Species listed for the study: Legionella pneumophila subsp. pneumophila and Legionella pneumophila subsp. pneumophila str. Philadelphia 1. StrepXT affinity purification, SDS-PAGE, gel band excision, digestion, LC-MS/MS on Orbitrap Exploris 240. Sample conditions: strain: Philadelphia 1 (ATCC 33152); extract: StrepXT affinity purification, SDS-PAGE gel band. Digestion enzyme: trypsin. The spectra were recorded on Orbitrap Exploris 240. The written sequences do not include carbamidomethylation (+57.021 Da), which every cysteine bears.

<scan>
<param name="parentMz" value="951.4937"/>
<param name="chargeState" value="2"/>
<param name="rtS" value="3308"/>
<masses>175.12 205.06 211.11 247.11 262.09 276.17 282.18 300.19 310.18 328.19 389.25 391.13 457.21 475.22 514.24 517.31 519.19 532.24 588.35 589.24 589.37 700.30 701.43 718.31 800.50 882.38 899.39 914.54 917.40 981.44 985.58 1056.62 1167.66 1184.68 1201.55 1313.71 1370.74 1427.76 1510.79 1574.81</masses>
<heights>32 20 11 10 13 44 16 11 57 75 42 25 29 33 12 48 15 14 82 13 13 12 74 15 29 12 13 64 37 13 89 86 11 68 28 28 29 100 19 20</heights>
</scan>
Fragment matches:
mz,ion
175.12,y_1
205.06,internal-M(ox)G
211.11,b_2-H2O
247.11,internal-VM(ox)
262.09,internal-M(ox)GG
276.17,y_2
300.19,a_3
310.18,b_3-H2O
328.19,b_3
389.25,y_3
391.13,internal-M(ox)GGE
457.21,b_4-H2O
475.22,b_4
514.24,b_5-H2O
517.31,y_4
532.24,b_5
588.35,y_5
700.30,b_7-H2O
701.43,y_6
718.31,b_7
800.50,y_7
899.39,b_9-H2O
914.54,y_8
917.40,b_9
985.58,y_9
1056.62,y_10
1167.66,y_11-NH3
1184.68,y_11
1201.55,b_12
1313.71,y_12
1370.74,y_13
1427.76,y_14
1510.79,y_15-CH4SO
Putative peptide: IS(fo)VM(ox)GGEQAANVLAQITR
Confidence: 0.55
Next best: (fo)-ISVM(ox)GGEQAANVLAQITR (0.35)
The doubt is over which residue is modified.
Protein match: Propionyl CoA carboxylase beta subunit (lpg1827, Q5ZUH1) | Position in protein: 442-459 | Taxon: Legionella pneumophila